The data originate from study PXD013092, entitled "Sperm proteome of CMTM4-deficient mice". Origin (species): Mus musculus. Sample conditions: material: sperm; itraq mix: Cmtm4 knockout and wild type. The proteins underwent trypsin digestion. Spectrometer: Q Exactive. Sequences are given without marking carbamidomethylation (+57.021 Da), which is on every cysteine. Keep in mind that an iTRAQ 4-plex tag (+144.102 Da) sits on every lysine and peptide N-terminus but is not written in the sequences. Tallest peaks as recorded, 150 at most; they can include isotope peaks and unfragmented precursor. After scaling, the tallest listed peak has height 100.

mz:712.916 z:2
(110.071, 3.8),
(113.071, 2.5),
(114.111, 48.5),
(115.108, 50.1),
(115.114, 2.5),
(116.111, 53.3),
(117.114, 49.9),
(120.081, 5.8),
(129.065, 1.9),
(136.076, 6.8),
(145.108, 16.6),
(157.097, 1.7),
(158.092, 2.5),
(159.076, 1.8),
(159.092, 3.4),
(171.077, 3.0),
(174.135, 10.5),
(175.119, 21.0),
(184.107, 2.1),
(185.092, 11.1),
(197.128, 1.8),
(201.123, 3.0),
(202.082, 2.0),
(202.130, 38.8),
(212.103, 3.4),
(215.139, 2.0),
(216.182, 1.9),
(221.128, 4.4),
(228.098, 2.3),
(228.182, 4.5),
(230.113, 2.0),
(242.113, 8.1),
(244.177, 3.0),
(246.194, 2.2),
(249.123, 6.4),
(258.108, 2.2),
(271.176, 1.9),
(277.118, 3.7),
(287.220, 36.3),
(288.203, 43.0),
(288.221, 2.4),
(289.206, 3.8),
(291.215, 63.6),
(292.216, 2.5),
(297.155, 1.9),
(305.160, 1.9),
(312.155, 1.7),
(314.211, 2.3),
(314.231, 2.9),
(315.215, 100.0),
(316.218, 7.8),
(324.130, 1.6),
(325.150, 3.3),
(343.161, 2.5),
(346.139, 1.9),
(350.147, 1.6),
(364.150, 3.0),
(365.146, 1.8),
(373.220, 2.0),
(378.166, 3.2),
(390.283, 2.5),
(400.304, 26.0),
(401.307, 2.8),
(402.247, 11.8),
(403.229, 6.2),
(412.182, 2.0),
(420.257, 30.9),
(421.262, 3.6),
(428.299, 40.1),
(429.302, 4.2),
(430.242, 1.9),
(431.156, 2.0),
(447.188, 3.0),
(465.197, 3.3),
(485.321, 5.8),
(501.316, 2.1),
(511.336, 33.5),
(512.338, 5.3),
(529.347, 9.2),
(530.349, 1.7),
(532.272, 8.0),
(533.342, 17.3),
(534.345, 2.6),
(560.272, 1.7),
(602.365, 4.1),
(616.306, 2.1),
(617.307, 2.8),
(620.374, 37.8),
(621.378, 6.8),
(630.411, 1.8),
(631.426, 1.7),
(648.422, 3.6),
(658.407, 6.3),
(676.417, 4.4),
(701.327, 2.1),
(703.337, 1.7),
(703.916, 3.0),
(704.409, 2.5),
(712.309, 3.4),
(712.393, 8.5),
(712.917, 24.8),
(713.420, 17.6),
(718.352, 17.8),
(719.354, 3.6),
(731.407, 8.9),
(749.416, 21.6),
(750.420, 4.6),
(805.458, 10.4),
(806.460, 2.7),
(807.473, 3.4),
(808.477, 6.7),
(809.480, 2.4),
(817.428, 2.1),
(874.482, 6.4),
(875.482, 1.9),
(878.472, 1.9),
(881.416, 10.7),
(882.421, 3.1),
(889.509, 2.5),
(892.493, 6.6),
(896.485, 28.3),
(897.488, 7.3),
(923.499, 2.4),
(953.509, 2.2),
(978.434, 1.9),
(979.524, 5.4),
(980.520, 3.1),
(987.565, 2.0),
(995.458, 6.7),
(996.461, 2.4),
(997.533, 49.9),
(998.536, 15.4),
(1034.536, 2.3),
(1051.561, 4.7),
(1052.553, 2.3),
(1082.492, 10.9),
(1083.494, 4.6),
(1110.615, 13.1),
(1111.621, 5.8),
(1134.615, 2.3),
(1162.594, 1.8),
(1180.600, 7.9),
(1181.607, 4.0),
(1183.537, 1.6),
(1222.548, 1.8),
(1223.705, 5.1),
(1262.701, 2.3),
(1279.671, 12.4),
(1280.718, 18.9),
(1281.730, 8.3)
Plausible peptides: {"GLITFESLEK": "99%"}
Modifications: only the fixed ones
Molecular formula: C60[13C]6H109N13[15N]2O19
Explained intensity: 74%
Organism: Mus musculus
Precursor neutral mass: 1423.817 Da
Order not fixed by the main ion series: none
Assignments: reporter ion (114.11), reporter ion (115.11), reporter ion (115.11), reporter ion (116.11), reporter ion (117.11), immonium F (120.08), whole tag (145.11), a1+ (174.14), int(IT-H2O) (197.13), int(SL) (201.12), b1+ (202.13), int(IT) (215.14), int(TF-CO) (221.13), int(TF) (249.12), int(FE) (277.12), a2+ (287.22), a2+ isotope (288.22), y1+ (291.22), y1+ isotope (292.22), b2+ (315.22), b2+ isotope (316.22), int(FES-H2O) (346.14), int(FES) (364.15), int(TFE) (378.17), a3+ (400.30), a3+ isotope (401.31), y2-H2O+ (402.25), y2-NH3+ (403.23), y2+ (420.26), y2+ isotope (421.26), b3+ (428.30), b3+ isotope (429.30), int(TFES) (465.20), b4-H2O+ (511.34), b4-H2O+ isotope (512.34), b4+ (529.35), b4+ isotope (530.35), y3+ (533.34), y3+ isotope (534.35), y4-H2O+ (602.37), y4+ (620.37), y4+ isotope (621.38), a5+ (648.42), b5-H2O+ (658.41), b5+ (676.42), prec-H2O++ (703.92), prec-NH3++ (704.41), prec++ (712.92), prec++ isotope (713.42), y5-H2O+ (731.41), y5+ (749.42), y5+ isotope (750.42), b6+ (805.46), b6+ isotope (806.46), b7-H2O+ (874.48), b7-H2O+ isotope (875.48), y6-H2O+ (878.47), b7+ (892.49), y6+ (896.49), y6+ isotope (897.49), y7-H2O+ (979.52), y7-H2O+ isotope (980.52), b8-H2O+ (987.57), y7+ (997.53), y7+ isotope (998.54), y8+ (1110.62), y8+ isotope (1111.62), b9+ (1134.62), y9+ (1223.71)